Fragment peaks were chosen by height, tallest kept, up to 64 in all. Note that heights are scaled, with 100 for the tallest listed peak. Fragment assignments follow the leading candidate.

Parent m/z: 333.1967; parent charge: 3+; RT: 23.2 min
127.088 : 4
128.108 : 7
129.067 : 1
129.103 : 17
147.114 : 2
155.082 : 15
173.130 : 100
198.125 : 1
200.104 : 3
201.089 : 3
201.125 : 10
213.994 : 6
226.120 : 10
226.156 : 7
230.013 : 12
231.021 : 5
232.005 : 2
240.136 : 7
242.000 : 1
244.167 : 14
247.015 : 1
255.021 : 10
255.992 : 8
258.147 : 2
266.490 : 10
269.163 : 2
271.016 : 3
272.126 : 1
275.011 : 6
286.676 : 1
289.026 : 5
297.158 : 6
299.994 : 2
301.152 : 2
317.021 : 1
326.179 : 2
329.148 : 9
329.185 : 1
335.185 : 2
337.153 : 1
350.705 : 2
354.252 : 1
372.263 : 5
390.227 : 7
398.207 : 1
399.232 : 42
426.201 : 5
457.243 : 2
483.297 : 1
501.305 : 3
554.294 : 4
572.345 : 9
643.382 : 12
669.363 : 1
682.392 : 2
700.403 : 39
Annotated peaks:
* 147.114 = y1
* 244.167 = y2
* 372.263 = y3
* 501.305 = y4
* 572.345 = y5
* 286.676 = y5²⁺
* 643.382 = y6
* 700.403 = y7
* 350.705 = y7²⁺
* 399.232 = y8²⁺
* 266.490 = y8³⁺
* 201.125 = b2
* 129.103 = y1-H2O
* 226.156 = y2-H2O
* 354.252 = y3-H2O
* 483.297 = y4-H2O
* 682.392 = y7-H2O
* 390.227 = y8-H2O²⁺
* 173.130 = a2
* 127.088 = PG-CO internal
* 129.067 = GA internal
* 155.082 = PG internal
* 200.104 = GAA internal
* 201.089 = AE internal
* 226.120 = PGA internal
* 240.136 = EK-H2O internal
* 258.147 = EK internal
* 272.126 = AAE internal
* 297.158 = PGAA internal
* 329.148 = GAAE internal
* 329.185 = AEK internal
* 426.201 = PGAAE internal
* 554.294 = PGAAEK internal
Sequence: SIPGAAEKPK
How sure: almost certain, 99%
Modifications: none | Monoisotopic mass: 996.5604 Da | Precursor mass error: +7.9 ppm | Explained intensity: 81% | Bond coverage: 8 of 9 | Source protein: G2 and S phase-expressed protein 1 (GTSE1, Q9NYZ3) | Position in protein: 247-256 | Order not shown by the fragments: S1-I2

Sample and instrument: The origin of the sample is Homo sapiens. The peptides result from digestion with trypsin. Fragmentation = HCD.